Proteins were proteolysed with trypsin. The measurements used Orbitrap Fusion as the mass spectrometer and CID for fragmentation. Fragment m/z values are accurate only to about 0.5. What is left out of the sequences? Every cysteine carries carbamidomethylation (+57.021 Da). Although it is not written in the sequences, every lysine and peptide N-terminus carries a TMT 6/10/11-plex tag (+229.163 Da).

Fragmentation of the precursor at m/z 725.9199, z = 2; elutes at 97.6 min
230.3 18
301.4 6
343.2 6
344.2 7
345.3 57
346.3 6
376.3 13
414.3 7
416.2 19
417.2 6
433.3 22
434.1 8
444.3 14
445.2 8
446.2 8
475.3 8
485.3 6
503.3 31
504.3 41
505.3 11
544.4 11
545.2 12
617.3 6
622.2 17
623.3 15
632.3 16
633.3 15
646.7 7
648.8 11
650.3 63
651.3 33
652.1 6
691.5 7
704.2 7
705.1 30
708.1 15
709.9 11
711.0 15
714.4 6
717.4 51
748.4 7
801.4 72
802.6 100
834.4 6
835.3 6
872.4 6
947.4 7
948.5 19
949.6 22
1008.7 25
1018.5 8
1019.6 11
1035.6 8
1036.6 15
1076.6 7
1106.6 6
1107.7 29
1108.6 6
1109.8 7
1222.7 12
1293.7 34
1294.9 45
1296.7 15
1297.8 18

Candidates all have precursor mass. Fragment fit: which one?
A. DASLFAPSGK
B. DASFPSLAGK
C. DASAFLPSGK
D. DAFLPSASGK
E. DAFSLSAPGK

(B)
For the b and y ions, the match counts are 14 for A, 17 for B, 12 for C, 8 for D and 11 for E.

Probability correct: 99%
Assignments: 376.3 y1 +K | 433.3 y2 +G | 504.3 y3 +A | 617.3 y4 +L | 801.4 y6 +PS | 948.5 y7 +F | 1035.6 y8 +S | 1106.6 y9 +A | 345.3 b1 +D | 416.2 b2 +A | 503.3 b3 +S | 650.3 b4 +F | 834.4 b6 +PS | 947.4 b7 +L | 485.3 b3-18 | 632.3 b4-18 | 475.3 a3 | 417.2 b2 13C | 434.1 y2 13C | 505.3 y3 13C | 651.3 b4 13C